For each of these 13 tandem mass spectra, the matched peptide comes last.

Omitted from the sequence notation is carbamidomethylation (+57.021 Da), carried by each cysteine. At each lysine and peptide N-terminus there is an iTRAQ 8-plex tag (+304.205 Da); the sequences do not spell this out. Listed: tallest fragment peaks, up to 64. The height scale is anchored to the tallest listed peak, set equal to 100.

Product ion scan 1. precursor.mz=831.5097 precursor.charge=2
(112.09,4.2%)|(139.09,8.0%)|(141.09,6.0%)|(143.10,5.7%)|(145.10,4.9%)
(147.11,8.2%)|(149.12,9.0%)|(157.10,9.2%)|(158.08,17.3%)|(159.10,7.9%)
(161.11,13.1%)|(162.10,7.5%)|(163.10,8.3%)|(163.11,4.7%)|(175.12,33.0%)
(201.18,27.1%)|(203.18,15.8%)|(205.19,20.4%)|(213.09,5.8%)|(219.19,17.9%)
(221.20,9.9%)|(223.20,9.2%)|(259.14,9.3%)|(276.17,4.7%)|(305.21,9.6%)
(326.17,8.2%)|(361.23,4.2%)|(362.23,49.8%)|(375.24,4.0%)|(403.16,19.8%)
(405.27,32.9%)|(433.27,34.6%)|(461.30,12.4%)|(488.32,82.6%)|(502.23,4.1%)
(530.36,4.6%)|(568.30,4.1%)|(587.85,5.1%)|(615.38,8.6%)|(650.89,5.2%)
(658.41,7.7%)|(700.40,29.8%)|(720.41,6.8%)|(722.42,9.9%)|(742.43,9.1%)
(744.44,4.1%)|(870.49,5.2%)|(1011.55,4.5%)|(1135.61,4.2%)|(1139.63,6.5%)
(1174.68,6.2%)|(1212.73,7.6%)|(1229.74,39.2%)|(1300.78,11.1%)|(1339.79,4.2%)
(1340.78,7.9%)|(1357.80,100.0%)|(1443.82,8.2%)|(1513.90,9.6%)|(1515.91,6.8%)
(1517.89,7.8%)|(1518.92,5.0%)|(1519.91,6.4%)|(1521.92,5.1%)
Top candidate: GAPKPDLVTR (0.99)
Formula: C60[13C]14H128N20[15N]2O20 | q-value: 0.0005 | Observed mass: 1661.005 Da | Order not fixed by the main ion series: P3-K4, P5-D6
Fragment ions:
imm(R-NH3) 112.09
y1 175.12
int PD 213.09
y2-NH3 259.14
y2 276.17
whole tag 305.21
int PDL 326.17
b1 362.23
y3 375.24
a2 405.27
b2 433.27
y4 488.32
int PK 530.36
b6++ 587.85
y8++ 615.38
y9++ 650.89
y6 700.40
int PKPD 742.43
b6 1174.68
y8-NH3 1212.73
y8 1229.74
y9 1300.78

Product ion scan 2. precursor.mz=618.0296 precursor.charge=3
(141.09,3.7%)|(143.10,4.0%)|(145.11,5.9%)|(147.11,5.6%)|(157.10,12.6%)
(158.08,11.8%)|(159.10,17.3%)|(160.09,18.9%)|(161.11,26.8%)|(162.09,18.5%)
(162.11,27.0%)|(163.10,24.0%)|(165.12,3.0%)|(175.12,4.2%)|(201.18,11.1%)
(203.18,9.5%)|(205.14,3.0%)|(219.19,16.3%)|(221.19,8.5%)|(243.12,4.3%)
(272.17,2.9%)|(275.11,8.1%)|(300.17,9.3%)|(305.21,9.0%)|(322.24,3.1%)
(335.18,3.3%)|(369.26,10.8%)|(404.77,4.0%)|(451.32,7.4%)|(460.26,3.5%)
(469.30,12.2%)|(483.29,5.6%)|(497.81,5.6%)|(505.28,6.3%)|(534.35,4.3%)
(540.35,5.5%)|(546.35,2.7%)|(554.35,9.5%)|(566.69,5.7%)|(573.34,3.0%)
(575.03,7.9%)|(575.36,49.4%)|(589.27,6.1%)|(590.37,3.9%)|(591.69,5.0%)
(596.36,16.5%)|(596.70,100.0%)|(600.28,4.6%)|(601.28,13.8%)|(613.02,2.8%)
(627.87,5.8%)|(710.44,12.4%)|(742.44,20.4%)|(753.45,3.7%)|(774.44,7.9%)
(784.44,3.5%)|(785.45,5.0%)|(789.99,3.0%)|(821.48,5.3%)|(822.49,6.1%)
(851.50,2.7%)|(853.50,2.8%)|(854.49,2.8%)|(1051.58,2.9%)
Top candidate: KAEGLM(+15.99)M(+15.99)K (0.90)
Formula: C59[13C]21H142N19[15N]3O22S2 | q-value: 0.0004 | Observed mass: 1851.067 Da | Order not fixed by the main ion series: none
Fragment ions:
whole tag 305.21
b1++ 369.26
b2++ 404.77
y1 451.32
b3++ 469.30
b4++ 497.81
y2-CH4SO 534.35
b5++ 554.35
p-CH4SO+++ 596.70
b6++ 627.87

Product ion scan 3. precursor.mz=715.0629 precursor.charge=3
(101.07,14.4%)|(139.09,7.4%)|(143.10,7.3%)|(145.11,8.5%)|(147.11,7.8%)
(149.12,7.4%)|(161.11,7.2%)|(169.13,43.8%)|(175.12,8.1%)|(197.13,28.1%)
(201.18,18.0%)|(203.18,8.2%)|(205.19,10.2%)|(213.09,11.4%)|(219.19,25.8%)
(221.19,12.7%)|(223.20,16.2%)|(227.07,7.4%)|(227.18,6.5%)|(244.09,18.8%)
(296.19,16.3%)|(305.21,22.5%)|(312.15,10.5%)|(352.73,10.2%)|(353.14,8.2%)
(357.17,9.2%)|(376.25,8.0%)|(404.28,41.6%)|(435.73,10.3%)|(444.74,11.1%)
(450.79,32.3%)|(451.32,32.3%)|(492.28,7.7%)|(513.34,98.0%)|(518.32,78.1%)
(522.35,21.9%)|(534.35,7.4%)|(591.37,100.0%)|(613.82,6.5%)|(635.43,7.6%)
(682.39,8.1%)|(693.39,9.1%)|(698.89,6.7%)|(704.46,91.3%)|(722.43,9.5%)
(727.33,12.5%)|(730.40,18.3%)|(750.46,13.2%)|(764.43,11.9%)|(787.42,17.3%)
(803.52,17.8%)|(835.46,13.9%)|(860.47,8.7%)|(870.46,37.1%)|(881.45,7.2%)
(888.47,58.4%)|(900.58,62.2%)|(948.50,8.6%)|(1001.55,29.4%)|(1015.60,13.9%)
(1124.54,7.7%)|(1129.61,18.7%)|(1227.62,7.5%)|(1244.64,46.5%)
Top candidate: M(+15.99)QIAATQESLDLAK (0.90)
Formula: C78[13C]14H159N23[15N]2O30S | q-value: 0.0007 | Observed mass: 2142.167 Da | Order not fixed by the main ion series: M1-I3, T6-L10
Fragment ions:
imm(Q) 101.07
whole tag 305.21
y1 451.32
y2 522.35
y3 635.43
b3 693.39
y4 750.46
b4 764.43
b5 835.46
b8-CH4SO 1129.61

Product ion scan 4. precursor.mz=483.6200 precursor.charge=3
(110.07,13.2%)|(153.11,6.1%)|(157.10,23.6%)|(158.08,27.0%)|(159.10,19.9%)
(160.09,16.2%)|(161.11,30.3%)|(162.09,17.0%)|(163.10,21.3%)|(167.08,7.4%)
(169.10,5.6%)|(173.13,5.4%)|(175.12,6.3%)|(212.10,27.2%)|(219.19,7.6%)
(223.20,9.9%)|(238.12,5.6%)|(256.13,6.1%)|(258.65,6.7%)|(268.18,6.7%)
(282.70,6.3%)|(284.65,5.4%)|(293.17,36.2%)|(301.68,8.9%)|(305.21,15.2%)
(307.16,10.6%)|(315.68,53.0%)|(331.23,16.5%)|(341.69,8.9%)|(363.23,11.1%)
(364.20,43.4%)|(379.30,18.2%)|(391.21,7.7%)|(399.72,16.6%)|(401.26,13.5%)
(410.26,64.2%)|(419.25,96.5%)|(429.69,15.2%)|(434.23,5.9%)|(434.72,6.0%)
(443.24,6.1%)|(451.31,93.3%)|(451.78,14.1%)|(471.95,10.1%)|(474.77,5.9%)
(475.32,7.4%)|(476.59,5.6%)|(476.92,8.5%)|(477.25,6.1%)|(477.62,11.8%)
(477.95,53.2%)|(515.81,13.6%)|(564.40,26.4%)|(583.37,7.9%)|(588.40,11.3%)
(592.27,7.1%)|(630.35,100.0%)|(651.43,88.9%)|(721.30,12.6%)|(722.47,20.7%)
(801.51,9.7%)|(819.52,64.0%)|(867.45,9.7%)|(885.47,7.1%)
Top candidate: NPNPASIK (0.90)
Formula: C50[13C]14H109N17[15N]2O18 | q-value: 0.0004 | Observed mass: 1447.838 Da | Order not fixed by the main ion series: P2-N3
Fragment ions:
int PA 169.10
int PN 212.10
int PAS-H2O 238.12
int PAS 256.13
y2++ 282.70
whole tag 305.21
y5-H2O++ 401.26
y5++ 410.26
b1 419.25
y1 451.31
p-H2O+++ 477.62
p-NH3+++ 477.95
y7++ 515.81
y2 564.40
b3 630.35
y3 651.43
y4 722.47
y5-H2O 801.51
y5 819.52
b6-H2O 867.45
b6 885.47

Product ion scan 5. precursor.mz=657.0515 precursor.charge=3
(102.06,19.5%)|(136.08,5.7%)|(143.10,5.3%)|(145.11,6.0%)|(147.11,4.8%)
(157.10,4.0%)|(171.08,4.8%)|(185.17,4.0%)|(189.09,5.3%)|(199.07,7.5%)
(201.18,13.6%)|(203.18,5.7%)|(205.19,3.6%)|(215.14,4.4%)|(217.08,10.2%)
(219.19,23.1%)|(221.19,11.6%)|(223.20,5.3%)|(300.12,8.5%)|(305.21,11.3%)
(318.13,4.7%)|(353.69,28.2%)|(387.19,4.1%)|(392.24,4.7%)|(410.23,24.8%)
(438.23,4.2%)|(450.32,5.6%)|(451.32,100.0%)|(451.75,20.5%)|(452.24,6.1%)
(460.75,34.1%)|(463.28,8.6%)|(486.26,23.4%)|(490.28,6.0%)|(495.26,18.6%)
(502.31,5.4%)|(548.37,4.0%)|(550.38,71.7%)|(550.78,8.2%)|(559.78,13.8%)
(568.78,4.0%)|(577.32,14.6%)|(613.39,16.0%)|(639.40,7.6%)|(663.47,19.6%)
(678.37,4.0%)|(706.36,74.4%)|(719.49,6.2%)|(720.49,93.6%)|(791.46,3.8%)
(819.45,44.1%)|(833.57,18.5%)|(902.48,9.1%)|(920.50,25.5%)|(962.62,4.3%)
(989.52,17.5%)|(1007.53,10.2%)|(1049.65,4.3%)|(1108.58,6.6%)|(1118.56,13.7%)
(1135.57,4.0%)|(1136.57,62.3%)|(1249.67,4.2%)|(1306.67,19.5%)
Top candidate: SANELTSEIGLVK (0.99)
Formula: C72[13C]14H149N21[15N]2O28 | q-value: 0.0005 | Observed mass: 1968.133 Da | Order not fixed by the main ion series: none
Fragment ions:
imm(E) 102.06
int TS-H2O 171.08
int TS 189.09
int SE-H2O 199.07
int LT 215.14
int SE 217.08
int TSE-H2O 300.12
whole tag 305.21
int TSE 318.13
b1 392.24
y1 451.32
b2 463.28
y2 550.38
b3 577.32
y3 663.47
a4 678.37
b4 706.36
y4 720.49
a5 791.46
b5 819.45
y5 833.57
b6-H2O 902.48
b6 920.50
y6 962.62
b7-H2O 989.52
b7 1007.53
y7 1049.65
a8 1108.58
b8-H2O 1118.56
b8 1136.57
b10 1306.67

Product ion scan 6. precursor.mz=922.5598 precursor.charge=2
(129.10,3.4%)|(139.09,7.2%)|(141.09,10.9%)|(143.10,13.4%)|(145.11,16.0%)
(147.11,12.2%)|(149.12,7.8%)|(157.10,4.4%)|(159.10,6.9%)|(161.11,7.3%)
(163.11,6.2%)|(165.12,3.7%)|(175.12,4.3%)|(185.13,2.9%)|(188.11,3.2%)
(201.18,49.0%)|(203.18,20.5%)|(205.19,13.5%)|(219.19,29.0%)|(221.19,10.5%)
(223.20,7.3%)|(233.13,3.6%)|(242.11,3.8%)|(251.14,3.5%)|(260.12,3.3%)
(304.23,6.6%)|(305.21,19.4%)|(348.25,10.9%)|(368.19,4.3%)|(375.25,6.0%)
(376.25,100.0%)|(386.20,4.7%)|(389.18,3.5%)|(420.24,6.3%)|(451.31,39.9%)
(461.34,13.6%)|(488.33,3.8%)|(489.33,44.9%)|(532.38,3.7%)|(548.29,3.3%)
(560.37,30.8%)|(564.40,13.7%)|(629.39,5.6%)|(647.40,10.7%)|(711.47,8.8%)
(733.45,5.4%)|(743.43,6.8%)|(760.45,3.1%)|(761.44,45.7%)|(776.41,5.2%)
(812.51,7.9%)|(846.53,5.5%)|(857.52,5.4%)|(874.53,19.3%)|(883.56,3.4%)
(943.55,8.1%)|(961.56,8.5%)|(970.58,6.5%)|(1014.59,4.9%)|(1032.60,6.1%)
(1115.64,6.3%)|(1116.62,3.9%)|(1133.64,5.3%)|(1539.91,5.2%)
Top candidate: ALASNISATFLK (0.99)
Formula: C70[13C]14H142N20[15N]2O23 | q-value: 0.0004 | Observed mass: 1843.105 Da | Order not fixed by the main ion series: none
Fragment ions:
int LA 185.13
int SAT-H2O 242.11
int SAT 260.12
whole tag 305.21
a1 348.25
b1 376.25
int LASN 386.20
y1 451.31
a2 461.34
b2 489.33
a3 532.38
b3 560.37
y2 564.40
b4-H2O 629.39
b4 647.40
y3 711.47
a5 733.45
b5-H2O 743.43
b5 761.44
y4 812.51
a6 846.53
b6 874.53
y5 883.56
b7-H2O 943.55
b7 961.56
y6 970.58
b8-H2O 1014.59
b8 1032.60
b9-H2O 1115.64
b9-NH3 1116.62
b9 1133.64

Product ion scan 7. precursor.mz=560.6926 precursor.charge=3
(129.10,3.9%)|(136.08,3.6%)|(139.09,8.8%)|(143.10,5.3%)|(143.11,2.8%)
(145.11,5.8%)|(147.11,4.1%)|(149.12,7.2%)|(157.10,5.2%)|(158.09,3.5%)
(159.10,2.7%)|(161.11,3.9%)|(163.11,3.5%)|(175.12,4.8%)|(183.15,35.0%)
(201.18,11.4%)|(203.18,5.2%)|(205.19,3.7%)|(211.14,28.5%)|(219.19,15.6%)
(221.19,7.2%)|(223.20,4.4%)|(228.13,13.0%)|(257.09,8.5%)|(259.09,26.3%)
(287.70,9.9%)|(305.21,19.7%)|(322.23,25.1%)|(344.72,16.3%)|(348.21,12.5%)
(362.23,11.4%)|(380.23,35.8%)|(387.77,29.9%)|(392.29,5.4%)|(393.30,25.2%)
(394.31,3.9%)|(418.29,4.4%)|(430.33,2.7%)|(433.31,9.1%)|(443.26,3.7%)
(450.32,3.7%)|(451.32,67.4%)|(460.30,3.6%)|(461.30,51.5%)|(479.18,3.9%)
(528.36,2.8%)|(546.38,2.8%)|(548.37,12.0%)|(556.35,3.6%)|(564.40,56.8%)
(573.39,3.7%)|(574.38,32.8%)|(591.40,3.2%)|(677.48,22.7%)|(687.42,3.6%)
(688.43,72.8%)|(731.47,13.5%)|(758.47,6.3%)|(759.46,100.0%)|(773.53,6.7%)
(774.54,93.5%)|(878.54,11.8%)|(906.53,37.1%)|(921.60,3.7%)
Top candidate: GVLNAFPLIK (0.99)
Formula: C66[13C]14H134N18[15N]2O18 | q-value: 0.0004 | Observed mass: 1679.056 Da | Order not fixed by the main ion series: none
Fragment ions:
int PL-CO 183.15
int PL 211.14
int LN 228.13
b1 362.23
y4++ 387.77
a2 433.31
y1 451.32
b2 461.30
a3 546.38
y2 564.40
b3 574.38
y3 677.48
b4 688.43
a5 731.47
b5 759.46
y4 774.54
a6 878.54
b6 906.53
y5 921.60

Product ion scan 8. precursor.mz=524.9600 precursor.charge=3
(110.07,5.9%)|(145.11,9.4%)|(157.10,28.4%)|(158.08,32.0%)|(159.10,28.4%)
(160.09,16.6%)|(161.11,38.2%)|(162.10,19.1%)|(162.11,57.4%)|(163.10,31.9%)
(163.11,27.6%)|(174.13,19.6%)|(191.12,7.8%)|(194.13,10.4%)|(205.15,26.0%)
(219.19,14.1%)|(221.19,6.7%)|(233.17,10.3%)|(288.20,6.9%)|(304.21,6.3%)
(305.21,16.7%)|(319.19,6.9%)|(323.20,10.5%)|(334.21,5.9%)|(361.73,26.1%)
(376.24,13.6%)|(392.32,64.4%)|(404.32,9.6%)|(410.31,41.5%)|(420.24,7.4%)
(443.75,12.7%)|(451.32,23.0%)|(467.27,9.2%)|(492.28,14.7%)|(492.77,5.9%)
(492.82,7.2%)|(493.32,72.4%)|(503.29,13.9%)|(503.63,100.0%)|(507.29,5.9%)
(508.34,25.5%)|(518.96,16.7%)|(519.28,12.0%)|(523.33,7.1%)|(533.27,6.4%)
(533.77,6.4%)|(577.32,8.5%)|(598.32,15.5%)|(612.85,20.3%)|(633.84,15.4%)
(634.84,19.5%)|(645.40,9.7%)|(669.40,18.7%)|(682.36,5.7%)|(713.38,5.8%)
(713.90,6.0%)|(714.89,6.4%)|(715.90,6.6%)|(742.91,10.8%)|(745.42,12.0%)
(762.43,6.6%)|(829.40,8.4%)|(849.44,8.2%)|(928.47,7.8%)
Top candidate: DVYM(+15.99)VHGK (0.90)
Formula: C56[13C]14H113N17[15N]2O19S | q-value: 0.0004 | Observed mass: 1571.858 Da | Order not fixed by the main ion series: V2-Y3
Fragment ions:
imm(H) 110.07
whole tag 305.21
y3++ 323.20
b1 420.24
y1 451.32
p-CH4SO+++ 503.63
y2 508.34
p-H2O+++ 518.96
p-NH3+++ 519.28
b6++ 533.27
b6++ isotope 533.77
y7++ 577.32
y3 645.40
b3 682.36
b4 829.40
b5 928.47

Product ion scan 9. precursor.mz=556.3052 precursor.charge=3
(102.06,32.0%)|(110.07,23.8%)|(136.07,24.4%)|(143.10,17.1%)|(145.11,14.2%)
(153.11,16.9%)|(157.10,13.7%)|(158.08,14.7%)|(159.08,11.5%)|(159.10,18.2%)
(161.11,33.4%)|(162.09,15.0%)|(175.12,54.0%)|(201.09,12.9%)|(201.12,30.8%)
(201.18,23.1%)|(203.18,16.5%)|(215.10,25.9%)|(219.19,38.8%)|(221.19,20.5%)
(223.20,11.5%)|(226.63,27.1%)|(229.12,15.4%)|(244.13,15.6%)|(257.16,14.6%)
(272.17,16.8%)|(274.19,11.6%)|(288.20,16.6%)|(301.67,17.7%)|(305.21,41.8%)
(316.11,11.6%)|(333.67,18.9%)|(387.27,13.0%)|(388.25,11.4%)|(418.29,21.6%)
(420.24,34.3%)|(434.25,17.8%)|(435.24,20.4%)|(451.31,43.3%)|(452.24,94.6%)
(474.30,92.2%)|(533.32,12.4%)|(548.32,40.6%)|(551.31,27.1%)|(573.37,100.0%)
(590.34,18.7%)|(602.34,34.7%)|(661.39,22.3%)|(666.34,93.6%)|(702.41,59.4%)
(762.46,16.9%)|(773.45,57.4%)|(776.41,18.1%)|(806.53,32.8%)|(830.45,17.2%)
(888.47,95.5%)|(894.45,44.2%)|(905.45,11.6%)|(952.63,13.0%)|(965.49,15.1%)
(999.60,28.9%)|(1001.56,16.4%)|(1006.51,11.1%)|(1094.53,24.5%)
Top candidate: M(+15.99)VDIDAEVSIVR (0.99)
Formula: C64[13C]7H123N18[15N]O24S | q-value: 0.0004 | Observed mass: 1665.894 Da | Order not fixed by the main ion series: none
Fragment ions:
imm(E) 102.06
y1 175.12
int AE 201.09
int SI 201.12
int VD 215.10
int DI 229.12
y2-NH3 257.16
y2 274.19
whole tag 305.21
int DAE 316.11
y3 387.27
b1 452.24
y4 474.30
b2 551.31
y5 573.37
b3-CH4SO 602.34
b3 666.34
y6 702.41
y7 773.45
b5-CH4SO 830.45
y8 888.47
b5 894.45
b6 965.49
y9 1001.56
b7 1094.53

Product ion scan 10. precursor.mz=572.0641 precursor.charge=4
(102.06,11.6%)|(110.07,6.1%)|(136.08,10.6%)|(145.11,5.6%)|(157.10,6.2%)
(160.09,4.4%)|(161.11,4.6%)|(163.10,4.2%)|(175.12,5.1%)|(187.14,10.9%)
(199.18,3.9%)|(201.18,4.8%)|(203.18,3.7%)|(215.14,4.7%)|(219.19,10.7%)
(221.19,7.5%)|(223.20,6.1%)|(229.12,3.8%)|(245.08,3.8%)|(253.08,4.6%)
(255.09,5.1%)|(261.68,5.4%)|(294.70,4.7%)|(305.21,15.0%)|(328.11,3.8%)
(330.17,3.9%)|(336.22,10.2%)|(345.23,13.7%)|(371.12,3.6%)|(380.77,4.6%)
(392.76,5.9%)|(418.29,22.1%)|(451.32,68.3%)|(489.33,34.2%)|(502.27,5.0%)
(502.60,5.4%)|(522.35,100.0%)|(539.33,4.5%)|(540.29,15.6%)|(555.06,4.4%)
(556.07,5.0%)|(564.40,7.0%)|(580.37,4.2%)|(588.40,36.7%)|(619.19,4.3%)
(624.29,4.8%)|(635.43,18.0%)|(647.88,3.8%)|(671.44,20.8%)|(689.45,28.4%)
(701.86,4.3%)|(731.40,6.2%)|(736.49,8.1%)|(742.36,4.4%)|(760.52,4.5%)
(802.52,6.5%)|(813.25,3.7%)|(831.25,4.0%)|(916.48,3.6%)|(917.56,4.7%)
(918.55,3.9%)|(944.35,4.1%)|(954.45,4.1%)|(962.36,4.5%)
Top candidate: LAVTIDGSEDDETIAK (0.99)
Formula: C84[13C]14H165N23[15N]2O36 | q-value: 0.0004 | Observed mass: 2284.227 Da | Order not fixed by the main ion series: G7-E12
Fragment ions:
imm(E) 102.06
int TI-CO 187.14
int TI 215.14
int ID 229.12
int ED 245.08
y2++ 261.68
whole tag 305.21
int TID 330.17
b1 418.29
y1 451.32
b2 489.33
y2 522.35
b3 588.40
y3 635.43
b4-H2O 671.44
b4 689.45
y4 736.49
y11++ 742.36
b5 802.52
b6 917.56

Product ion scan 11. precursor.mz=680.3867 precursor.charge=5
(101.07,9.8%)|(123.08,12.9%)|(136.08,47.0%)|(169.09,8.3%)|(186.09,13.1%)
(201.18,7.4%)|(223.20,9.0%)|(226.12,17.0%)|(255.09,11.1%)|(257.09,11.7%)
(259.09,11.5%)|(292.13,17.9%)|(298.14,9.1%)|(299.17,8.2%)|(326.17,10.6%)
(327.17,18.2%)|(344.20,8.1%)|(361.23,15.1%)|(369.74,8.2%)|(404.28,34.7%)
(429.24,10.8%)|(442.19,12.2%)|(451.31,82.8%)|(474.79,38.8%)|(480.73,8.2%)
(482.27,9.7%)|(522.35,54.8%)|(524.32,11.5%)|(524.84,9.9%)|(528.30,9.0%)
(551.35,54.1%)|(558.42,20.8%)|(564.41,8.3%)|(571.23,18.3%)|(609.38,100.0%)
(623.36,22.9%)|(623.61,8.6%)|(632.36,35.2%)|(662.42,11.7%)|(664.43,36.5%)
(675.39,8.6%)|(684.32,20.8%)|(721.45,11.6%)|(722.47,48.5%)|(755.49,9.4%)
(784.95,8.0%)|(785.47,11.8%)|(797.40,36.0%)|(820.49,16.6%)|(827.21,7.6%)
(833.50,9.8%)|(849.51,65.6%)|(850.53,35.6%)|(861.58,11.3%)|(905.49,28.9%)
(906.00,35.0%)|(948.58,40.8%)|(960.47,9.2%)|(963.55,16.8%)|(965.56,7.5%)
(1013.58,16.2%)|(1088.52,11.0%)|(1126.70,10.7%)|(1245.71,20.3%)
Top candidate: VFIGQVVDTLVLPQTDEILYQLSAK (0.90)
Formula: C143[13C]14H257N35[15N]2O45 | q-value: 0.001 | Observed mass: 3396.897 Da | Order not fixed by the main ion series: V7-L12, P13-L19
Fragment ions:
imm(Q) 101.07
imm(Y) 136.08
int GQ 186.09
int PQ 226.12
int YQ 292.13
int IGQ 299.17
b1 404.28
int PQTD 442.19
y1 451.31
y2 522.35
b2 551.35
int PQTDE 571.23
y3 609.38
b3 664.43
b4 721.45
y4 722.47
y5-NH3 833.50
b5 849.51
y5 850.53
y13++ 905.49
y13++ isotope 906.00
b6 948.58
y6 1013.58
b9-H2O 1245.71

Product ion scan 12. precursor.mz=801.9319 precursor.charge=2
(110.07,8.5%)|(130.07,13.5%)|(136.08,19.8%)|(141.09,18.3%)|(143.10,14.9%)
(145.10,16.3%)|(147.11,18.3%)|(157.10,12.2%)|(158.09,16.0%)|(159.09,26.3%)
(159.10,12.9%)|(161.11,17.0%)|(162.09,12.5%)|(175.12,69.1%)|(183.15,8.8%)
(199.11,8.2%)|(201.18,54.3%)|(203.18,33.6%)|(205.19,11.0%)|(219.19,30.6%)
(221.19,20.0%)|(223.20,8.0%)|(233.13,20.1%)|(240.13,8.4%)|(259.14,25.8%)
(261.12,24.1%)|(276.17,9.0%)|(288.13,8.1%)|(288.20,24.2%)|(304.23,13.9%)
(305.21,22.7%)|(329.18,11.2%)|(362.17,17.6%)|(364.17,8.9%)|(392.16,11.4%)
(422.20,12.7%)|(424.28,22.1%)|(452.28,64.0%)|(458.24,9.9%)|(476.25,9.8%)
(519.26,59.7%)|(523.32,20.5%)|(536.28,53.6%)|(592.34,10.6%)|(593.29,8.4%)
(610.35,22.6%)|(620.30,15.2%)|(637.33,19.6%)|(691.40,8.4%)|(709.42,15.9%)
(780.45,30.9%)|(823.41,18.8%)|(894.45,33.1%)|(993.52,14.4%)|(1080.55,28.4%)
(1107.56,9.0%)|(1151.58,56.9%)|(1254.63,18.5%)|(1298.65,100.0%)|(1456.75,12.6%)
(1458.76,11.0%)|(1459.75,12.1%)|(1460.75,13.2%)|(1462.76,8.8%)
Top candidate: FASVAWTPYTR (0.99)
Formula: C69[13C]7H111N18[15N]O19 | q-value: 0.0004 | Observed mass: 1601.849 Da | Order not fixed by the main ion series: P8-Y9
Fragment ions:
imm(Y) 136.08
y1-NH3 158.09
imm(W) 159.09
y1 175.12
int TP 199.11
int PY-CO 233.13
y2-NH3 259.14
int PY 261.12
y2 276.17
int WT 288.13
int ASVA 329.18
int TPY 362.17
y3-NH3 422.20
a1 424.28
b1 452.28
int VAWT 458.24
y4-NH3 519.26
b2 523.32
y4 536.28
b3-H2O 592.34
b3 610.35
y5-NH3 620.30
y5 637.33
b4-H2O 691.40
b4 709.42
b5 780.45
y6 823.41
y7 894.45
y8 993.52
y9 1080.55
y10 1151.58

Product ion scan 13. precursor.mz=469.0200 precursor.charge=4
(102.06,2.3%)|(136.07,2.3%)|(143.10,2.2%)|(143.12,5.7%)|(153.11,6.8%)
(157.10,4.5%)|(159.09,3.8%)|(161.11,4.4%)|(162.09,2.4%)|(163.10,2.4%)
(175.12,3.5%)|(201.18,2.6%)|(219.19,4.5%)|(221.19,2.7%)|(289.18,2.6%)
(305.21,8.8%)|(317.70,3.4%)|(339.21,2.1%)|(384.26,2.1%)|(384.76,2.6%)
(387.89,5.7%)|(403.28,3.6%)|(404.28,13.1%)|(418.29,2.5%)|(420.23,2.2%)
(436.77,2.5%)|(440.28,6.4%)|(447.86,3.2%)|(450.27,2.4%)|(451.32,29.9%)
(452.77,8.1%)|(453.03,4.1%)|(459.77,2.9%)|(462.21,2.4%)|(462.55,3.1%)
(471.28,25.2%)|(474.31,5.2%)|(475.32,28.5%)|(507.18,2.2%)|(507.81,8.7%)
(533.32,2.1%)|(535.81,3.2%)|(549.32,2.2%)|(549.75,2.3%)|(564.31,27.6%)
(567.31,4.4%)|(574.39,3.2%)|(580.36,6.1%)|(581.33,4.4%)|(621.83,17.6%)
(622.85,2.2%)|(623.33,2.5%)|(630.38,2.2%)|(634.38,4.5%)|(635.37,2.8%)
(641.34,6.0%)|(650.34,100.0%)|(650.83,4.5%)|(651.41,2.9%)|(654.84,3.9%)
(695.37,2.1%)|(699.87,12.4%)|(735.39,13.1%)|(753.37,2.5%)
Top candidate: VAVGDGEPIESALRR (0.90)
Formula: C73[13C]7H137N24[15N]O26 | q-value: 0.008 | Observed mass: 1872.051 Da | Order not fixed by the main ion series: P8-R14
Fragment ions:
imm(E) 102.06
int VG 157.10
y1 175.12
b1 404.28
y8++ 471.28
b2 475.32
y9++ 535.81
y10++ 564.31
b3 574.39
y11++ 621.83
y12-H2O++ 641.34
y12++ 650.34
y13++ 699.87
y14++ 735.39

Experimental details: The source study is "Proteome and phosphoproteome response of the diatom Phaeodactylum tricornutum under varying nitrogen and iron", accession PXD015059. The biological material was derived from Phaeodactylum tricornutum. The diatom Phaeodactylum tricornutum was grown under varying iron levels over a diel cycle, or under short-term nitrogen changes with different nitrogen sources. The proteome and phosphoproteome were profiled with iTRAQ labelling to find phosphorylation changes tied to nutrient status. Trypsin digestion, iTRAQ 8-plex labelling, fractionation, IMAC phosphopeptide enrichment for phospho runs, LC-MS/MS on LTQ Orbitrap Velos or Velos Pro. Digestion was done with trypsin. The peptides were measured on LTQ Orbitrap Velos.